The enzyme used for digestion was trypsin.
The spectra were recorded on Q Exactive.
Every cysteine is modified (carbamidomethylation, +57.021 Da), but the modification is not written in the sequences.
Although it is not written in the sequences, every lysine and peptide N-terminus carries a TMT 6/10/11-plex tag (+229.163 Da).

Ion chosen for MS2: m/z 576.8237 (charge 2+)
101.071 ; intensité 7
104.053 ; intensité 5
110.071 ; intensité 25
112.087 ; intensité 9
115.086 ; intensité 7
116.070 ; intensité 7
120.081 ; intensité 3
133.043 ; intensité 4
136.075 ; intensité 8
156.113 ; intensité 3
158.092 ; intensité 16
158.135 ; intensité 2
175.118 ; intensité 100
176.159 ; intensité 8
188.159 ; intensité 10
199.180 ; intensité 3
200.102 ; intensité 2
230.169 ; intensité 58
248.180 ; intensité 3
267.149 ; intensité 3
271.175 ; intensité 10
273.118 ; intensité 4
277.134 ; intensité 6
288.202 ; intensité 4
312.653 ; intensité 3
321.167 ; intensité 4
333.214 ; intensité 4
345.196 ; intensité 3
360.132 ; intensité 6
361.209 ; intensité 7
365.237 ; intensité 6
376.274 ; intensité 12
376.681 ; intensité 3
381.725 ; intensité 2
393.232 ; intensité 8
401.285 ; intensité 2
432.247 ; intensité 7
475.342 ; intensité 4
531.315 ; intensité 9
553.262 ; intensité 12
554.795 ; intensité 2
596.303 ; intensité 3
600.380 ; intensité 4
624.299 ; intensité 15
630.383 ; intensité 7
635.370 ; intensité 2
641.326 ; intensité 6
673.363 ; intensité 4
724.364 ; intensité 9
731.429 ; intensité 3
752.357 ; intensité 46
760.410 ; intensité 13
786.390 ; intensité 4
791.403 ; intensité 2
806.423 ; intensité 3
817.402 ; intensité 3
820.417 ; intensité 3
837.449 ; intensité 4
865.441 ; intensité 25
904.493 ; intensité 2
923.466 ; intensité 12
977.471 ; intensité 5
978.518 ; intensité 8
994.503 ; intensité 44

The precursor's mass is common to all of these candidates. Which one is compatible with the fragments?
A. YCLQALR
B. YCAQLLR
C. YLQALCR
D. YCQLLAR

Best fit: B

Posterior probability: 99%
Peaks accounted for:
175.118 → y_1
288.202 → y_2
401.285 → y_3
600.380 → y_5
760.410 → y_6
393.232 → b_1
553.262 → b_2
624.299 → b_3
752.357 → b_4
865.441 → b_5
978.518 → b_6
158.092 → y_1-NH3
271.175 → y_2-NH3
365.237 → a_1
596.303 → a_3
724.364 → a_4
837.449 → a_5
200.102 → int(AQ)
360.132 → int(CAQ)
101.071 → imm(Q)
112.087 → imm(R-NH3)
133.043 → imm(C(cam))
136.075 → imm(Y)
230.169 → intact tag